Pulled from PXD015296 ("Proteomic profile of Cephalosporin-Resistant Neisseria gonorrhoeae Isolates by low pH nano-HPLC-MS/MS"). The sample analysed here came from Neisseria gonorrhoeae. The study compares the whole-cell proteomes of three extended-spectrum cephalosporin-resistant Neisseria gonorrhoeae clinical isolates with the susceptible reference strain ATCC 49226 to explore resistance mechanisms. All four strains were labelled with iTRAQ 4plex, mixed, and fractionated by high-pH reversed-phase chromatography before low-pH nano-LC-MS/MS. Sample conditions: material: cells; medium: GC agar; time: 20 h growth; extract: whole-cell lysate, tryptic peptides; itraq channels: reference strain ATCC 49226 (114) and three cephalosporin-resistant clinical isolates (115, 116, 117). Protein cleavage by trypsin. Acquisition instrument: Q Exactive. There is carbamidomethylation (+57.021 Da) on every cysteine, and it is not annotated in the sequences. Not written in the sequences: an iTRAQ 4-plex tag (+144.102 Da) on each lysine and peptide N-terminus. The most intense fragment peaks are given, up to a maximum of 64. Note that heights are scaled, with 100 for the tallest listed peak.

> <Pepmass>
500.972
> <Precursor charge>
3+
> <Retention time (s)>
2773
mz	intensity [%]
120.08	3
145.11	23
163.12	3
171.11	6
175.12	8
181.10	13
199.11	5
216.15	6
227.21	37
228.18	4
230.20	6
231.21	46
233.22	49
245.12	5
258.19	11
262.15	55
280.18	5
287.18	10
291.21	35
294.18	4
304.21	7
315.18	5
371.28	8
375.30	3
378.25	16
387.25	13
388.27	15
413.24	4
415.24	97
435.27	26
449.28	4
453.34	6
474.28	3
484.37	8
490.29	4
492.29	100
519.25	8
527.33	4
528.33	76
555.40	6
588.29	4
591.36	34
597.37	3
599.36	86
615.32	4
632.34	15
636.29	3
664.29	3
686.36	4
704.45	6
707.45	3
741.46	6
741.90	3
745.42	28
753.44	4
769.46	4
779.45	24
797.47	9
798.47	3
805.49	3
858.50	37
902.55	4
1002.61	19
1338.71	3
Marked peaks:
291.21	y1 +K
378.25	y2 +S
435.27	y3 +G
492.29	y4 +G
591.36	y5 +V
704.45	y6 +L
805.49	y7 +T
902.55	y8 +P
216.15	b1 +A
287.18	b2 +A
415.24	b3 +Q
528.33	b4 +I
599.36	b5 +A
474.28	y4-H2O
779.45	b7-H2O
387.25	a3
171.11	int(PT-CO)
181.10	int(PT-H2O)
199.11	int(PT)
145.11	intact tag
Likeliest peptide: AAQIAPTLVGGSK - 0.99
Mods: only the fixed ones
Formula: C61[13C]6H117N17[15N]2O19
Calculated mass: 1499.8915 Da
Bond coverage: 12 of 12
Precursor neutral mass: 1499.894 Da
Order not fixed by the main ion series: none
Probable co-eluting peptide: LLLAADSR, charge 2, m/z 501.81; its peaks: y1 175.12, y2 262.15, b2 371.28, b3 484.37, y5 519.25, b4 555.40, y6 632.34, b6 741.46, y7 745.42